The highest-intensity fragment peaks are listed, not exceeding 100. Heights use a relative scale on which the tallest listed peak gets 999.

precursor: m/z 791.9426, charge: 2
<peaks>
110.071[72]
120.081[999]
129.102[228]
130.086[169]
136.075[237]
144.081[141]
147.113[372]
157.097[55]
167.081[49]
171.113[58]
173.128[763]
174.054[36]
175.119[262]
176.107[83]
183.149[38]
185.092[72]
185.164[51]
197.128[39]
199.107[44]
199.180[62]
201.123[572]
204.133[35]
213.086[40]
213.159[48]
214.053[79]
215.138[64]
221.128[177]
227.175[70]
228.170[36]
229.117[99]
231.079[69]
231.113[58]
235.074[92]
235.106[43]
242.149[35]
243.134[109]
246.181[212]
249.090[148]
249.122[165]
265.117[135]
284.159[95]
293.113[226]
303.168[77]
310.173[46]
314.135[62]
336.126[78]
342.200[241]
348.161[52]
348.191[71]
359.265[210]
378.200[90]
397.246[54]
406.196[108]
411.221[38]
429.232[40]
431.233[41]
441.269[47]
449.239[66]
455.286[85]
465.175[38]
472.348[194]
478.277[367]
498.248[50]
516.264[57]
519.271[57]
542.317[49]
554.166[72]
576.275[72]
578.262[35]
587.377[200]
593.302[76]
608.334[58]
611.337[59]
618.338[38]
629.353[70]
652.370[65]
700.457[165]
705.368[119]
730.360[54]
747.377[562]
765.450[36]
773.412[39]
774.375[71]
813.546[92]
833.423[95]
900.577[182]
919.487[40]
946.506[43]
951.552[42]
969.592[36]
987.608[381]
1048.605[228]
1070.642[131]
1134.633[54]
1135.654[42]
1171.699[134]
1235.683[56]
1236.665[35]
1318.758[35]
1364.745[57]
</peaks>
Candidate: SLFTM[Oxidation]SSLIDILVK
Confidence: 0.99
PTMs: oxidation on M5; Chemical formula: C72H123N15O22S; Intensity explained: 57%; Backbone bonds with an ion: 12 of 13; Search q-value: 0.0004; Residues whose order the peaks leave open: S1-L2
Identified fragments: 120.081: imm. F, 129.102: y1-H2O, 130.086: y1-NH3, 147.113: y1, 173.128: a2, 185.164: int(LV-CO), 199.180: int(LI-CO), 201.123: b2, 213.159: int(LV), 221.128: int(FT-CO), 227.175: int(LI), 228.170: y2-H2O, 229.117: int(ID), 231.079: int(TM[Oxidation]-H2O), 231.113: int(FT-H2O), 235.074: int(M[Oxidation]S), 246.181: y2, 249.090: int(TM[Oxidation]), 249.122: int(FT), 342.200: int(LID), 348.191: b3, 359.265: y3, 429.232: int(SLID), 441.269: int(DILV), 449.239: b4, 455.286: int(LIDI), 472.348: y4, 578.262: b5-H2O, 587.377: y5, 700.457: y6, 813.546: y7, 900.577: y8, 969.592: y9-H2O, 987.608: y9, 1070.642: y10-CH4SO, 1134.633: y10, 1171.699: y11-CH4SO, 1235.683: y11, 1318.758: y12-CH4SO, 1364.745: y12-H2O

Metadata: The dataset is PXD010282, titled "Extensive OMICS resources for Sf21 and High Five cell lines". Organisms in this study: Spodoptera frugiperda and Trichoplusia ni. Conditions of this sample: strain: Sf21; material: cells; extract: tryptic peptides, high pH reversed-phase prefractionated; method: MaxQuant Andromeda peak list, HCD FTMS. The digestion used trypsin. Processing: isotope clusters collapsed and converted to charge 1; other peaks left as measured.